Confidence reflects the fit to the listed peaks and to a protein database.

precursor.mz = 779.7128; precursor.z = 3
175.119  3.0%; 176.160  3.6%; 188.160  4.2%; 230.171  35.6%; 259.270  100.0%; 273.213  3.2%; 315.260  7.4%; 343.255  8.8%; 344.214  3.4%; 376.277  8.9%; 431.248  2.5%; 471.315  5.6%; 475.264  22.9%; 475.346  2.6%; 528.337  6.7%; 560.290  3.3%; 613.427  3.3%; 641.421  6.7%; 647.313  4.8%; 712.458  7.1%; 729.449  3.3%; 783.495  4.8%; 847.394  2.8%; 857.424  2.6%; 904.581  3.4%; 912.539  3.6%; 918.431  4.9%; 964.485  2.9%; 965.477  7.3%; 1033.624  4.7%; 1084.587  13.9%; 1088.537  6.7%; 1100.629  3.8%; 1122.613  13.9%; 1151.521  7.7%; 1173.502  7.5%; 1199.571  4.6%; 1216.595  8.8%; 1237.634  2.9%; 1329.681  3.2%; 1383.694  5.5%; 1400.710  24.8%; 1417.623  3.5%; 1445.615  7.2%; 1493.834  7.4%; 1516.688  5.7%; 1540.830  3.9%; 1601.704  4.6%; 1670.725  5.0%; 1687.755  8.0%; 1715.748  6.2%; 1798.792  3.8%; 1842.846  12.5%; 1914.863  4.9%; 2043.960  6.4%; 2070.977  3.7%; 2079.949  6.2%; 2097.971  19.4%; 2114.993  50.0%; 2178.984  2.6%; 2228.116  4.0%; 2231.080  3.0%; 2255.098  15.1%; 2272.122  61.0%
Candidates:
1) (+229.16)-NSENNTFDASNVGNM(+15.99)VK(+229.16), carrying a sodium ion in place of a proton (+21.982 Da) at an undetermined site, 40%
Explained peaks: 230.17 (whole tag), 376.28 (y1), 1687.76 (a14), 1173.50 (b8), 1445.62 (b11), 1715.75 (b14), 1601.70 (b13), 1798.79 (b15-CH4SO), 1100.63 (y9-CH4SO), 1417.62 (a11), 344.21 (b1), 560.29 (b3), 729.45 (y5-CH4SO), 1237.63 (y10-CH4SO), 475.35 (y2), 431.25 (b2)

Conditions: The sample material stems from Bacillus subtilis PY79. Recorded for this sample: strain: PY79; material: mature spores; extract: high pH reversed-phase peptide fraction; fraction: 3. The protease used was trypsin. MS used: Orbitrap Fusion.